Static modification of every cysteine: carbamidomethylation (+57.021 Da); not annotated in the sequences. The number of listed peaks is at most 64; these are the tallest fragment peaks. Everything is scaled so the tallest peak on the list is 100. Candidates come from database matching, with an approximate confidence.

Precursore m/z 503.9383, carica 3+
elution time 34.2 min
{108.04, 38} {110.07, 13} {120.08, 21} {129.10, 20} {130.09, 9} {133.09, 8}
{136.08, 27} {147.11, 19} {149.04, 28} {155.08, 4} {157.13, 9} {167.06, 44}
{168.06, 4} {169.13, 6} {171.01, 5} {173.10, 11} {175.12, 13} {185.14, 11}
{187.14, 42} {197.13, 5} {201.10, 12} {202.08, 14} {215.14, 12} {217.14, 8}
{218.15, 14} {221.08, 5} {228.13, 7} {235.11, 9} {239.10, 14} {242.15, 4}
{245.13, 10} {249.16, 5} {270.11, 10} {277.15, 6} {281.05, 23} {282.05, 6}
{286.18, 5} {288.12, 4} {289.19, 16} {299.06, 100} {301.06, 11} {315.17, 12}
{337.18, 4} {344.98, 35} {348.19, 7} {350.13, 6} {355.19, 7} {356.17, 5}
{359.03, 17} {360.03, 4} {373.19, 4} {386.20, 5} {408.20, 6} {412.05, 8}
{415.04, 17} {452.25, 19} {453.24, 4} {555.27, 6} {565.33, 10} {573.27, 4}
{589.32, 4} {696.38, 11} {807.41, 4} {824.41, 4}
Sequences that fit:
- TLAESALQMLYAAK (99%)
PTMs: none; Chemical formula: C67H112N16O21S; Calculated mass: 1508.7909 Da; Share of listed intensity explained: 30%; Species: Mus musculus
Fragment annotation:
{108.04, 38} [?] {110.07, 13} [?] {120.08, 21} [?] {129.10, 20} [y1-H2O] {130.09, 9} [y1-NH3] {133.09, 8} [?]
{136.08, 27} [Imm-Y] {147.11, 19} [y1] {149.04, 28} [?] {155.08, 4} [?] {157.13, 9} [?] {167.06, 44} [?]
{168.06, 4} [?] {169.13, 6} [?] {171.01, 5} [?] {173.10, 11} [?] {175.12, 13} [?] {185.14, 11} [?]
{187.14, 42} [a2] {197.13, 5} [b2-H2O] {201.10, 12} [?] {202.08, 14} [?] {215.14, 12} [b2] {217.14, 8} [?]
{218.15, 14} [y2] {221.08, 5} [?] {228.13, 7} [?] {235.11, 9} [?] {239.10, 14} [?] {242.15, 4} [?]
{245.13, 10} [?] {249.16, 5} [?] {270.11, 10} [internal AES-H2O] {277.15, 6} [?] {281.05, 23} [?] {282.05, 6} [?]
{286.18, 5} [b3] {288.12, 4} [internal AES] {289.19, 16} [y3] {299.06, 100} [?] {301.06, 11} [?] {315.17, 12} [?]
{337.18, 4} [?] {344.98, 35} [?] {348.19, 7} [internal LYA] {350.13, 6} [?] {355.19, 7} [?] {356.17, 5} [?]
{359.03, 17} [?] {360.03, 4} [?] {373.19, 4} [internal LQM] {386.20, 5} [?] {408.20, 6} [internal MLY] {412.05, 8} [?]
{415.04, 17} [?] {452.25, 19} [y4] {453.24, 4} [?] {555.27, 6} [b6-H2O] {565.33, 10} [y5] {573.27, 4} [?]
{589.32, 4} [?] {696.38, 11} [y6] {807.41, 4} [y7-NH3] {824.41, 4} [?]

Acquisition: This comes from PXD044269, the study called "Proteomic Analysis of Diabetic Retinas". Source organism: Mus musculus. The sample: strain: C57BL/6J; material: retina; extract: global proteome (no glycan enrichment). Digested with trypsin. Which instrument? LTQ Orbitrap Velos.